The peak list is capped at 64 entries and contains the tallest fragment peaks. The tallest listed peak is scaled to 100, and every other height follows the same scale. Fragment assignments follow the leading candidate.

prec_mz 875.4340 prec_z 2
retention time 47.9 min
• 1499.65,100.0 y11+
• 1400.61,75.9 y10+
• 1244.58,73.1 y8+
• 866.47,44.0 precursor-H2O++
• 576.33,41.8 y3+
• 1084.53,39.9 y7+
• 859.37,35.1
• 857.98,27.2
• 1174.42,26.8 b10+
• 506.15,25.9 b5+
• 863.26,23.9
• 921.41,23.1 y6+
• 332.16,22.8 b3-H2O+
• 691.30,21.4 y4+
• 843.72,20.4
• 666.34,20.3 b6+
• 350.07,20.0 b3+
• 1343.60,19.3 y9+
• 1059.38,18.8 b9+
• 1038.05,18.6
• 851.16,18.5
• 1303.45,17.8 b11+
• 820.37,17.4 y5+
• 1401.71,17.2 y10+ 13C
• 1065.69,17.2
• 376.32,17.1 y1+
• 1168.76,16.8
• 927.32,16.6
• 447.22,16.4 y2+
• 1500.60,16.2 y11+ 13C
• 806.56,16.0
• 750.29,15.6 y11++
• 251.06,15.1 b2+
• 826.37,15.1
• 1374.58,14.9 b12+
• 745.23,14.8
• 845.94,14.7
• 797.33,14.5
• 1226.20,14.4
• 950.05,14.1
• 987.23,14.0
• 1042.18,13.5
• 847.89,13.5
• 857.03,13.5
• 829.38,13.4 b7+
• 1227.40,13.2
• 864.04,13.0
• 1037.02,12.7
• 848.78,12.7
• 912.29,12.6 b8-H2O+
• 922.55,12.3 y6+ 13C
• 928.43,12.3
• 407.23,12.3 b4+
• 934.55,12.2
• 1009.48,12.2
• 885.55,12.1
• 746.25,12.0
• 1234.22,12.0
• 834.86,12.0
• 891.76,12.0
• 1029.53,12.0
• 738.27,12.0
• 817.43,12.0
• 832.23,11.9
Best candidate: HLVGVC[Carbamidomethyl]YTEDEAK[TMT6plex] [99%]
PTMs: carbamidomethylation on C6 and a TMT 6/10/11-plex tag on K13 | Molecular formula: C73[13C]4H121N18[15N]O25S | Theoretical neutral mass: 1748.8606 Da | Precursor mass error: -4.1 ppm | Matched intensity: 58% | Bond coverage: 11 of 12 | Observed mass: 1748.853 Da | Stretches of unproven order: H1-L2

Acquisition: The sample was sourced from Homo sapiens. Digestion enzyme: trypsin. The fragmentation method was CID, and the measurements were made on Orbitrap Fusion. Low-resolution MS/MS; allow 0.5 m/z on fragment masses.